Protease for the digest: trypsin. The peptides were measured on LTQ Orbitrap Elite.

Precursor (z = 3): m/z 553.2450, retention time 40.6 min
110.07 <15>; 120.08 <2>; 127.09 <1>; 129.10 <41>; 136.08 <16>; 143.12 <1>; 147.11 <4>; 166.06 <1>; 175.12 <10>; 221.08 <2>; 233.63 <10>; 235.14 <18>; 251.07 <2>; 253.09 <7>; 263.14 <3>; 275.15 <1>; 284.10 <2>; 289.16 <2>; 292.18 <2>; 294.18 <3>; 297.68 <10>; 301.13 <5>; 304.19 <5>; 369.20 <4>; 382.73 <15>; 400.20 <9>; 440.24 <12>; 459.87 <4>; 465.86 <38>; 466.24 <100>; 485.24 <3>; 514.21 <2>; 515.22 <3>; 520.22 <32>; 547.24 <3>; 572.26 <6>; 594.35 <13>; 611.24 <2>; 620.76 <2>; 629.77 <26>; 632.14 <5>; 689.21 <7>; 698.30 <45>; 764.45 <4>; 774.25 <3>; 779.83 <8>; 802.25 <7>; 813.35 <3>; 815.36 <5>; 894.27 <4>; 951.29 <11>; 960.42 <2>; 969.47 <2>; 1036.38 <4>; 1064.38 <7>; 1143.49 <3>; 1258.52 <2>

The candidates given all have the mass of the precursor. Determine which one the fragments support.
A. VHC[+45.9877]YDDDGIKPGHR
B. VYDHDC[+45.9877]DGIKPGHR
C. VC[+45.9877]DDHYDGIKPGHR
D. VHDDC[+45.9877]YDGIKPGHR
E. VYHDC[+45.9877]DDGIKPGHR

Select E (VYHDC[+45.9877]DDGIKPGHR). Matching the b and y ions to the spectrum gives 12 for A, 17 for B, 12 for C, 12 for D and 19 for E.

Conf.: confident
Ion assignments:
698.30	y12(2+)
520.22	y13(3+)
629.77	y11(2+)
235.14	a2
136.08	immonium Y
382.73	y7(2+)
110.07	immonium H
594.35	y5
440.24	y8(2+)
175.12	y1
233.63	y4(2+)
297.68	y5(2+)
400.20	b3
779.83	y13(2+)
1064.38	b9
253.09	internal-HD
572.26	y10(2+)
301.13	internal-YH
764.45	y7
369.20	y3
894.27	b7
1036.38	a9
515.22	b4
263.14	b2
547.24	precursor-H2O(3+)
1143.49	y10
620.76	y11-H2O(2+)
289.16	y5-NH3(2+)
1258.52	y11